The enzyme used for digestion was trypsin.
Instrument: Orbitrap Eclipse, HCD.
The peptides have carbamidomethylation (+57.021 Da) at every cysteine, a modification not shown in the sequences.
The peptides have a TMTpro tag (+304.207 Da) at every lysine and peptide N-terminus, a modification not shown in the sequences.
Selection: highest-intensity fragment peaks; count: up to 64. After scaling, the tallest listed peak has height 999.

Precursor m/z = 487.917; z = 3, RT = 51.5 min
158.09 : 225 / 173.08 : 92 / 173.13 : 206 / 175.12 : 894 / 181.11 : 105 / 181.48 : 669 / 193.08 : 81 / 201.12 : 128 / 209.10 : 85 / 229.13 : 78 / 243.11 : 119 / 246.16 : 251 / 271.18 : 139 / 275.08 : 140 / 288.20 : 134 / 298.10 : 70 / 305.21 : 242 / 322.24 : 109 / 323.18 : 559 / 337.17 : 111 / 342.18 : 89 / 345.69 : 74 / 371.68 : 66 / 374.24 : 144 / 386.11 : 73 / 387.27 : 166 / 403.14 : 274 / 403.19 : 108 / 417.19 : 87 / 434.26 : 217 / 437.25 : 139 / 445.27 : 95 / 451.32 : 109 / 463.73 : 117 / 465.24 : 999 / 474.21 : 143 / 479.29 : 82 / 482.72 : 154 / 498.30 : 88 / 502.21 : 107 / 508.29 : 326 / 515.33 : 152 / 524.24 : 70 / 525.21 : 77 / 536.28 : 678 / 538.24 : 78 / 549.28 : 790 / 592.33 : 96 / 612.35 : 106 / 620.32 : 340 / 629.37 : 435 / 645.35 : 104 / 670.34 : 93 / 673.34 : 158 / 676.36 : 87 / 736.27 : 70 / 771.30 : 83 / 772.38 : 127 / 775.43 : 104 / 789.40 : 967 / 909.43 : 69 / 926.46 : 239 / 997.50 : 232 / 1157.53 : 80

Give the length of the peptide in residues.
9 amino acid residues.

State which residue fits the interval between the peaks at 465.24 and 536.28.
The residue matching the gap of 71.04 is alanine (A), residue mass 71.04.

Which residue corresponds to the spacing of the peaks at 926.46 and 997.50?
For a gap of 71.04, the match is alanine (A), with residue mass 71.04.

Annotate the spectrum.
158.09 = y1-NH3, 175.12 = y1, 181.11 = internal AH-CO, 209.10 = internal AH, 243.11 = internal NQ, 271.18 = y2-NH3, 275.08 = internal CN, 288.20 = y2, 298.10 = internal HC, 305.21 = whole tag, 337.17 = b3^2+, 342.18 = internal NQV, 387.27 = y3, 403.14 = internal CNQ, 417.19 = b4^2+, 437.25 = a1, 463.73 = y7^2+, 465.24 = b1, 474.21 = b5^2+, 498.30 = y4-NH3, 502.21 = internal CNQV, 508.29 = a2, 515.33 = y4, 536.28 = b2, 538.24 = b6^2+, 612.35 = y5-NH3, 629.37 = y5, 645.35 = a3, 673.34 = b3, 772.38 = y6-NH3, 789.40 = y6, 909.43 = y7-NH3, 926.46 = y7, 997.50 = y8

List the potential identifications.
CAHCNQVIR [0.99]

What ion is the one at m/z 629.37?
Ion: y5. m/z: 629.37. Corresponds to the last 5 residues (NQVIR), charge 1+.

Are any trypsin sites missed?
The peptide contains none.